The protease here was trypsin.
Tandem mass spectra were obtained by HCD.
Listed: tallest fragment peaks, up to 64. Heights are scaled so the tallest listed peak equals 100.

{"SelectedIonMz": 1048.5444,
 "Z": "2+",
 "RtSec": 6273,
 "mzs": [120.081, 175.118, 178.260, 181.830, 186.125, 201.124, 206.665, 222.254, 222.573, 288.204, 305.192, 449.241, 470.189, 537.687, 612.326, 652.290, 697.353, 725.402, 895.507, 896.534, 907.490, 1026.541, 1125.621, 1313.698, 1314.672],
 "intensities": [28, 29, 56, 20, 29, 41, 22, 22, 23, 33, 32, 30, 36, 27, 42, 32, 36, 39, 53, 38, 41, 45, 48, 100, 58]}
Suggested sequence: LPENESLSTVMGILGSGVHR
How sure: highly likely, 90%
Modifications: none
Calculated monoisotopic mass: 2095.0732 Da
Mass error: +0.5 ppm
Peak annotations: 175.12 y1 | 201.12 SL internal | 470.19 PENE internal | 612.33 y6 | 652.29 b6-H2O | 725.40 y7 | 895.51 y9 | 1026.54 y10 | 1125.62 y11 | 1313.70 y13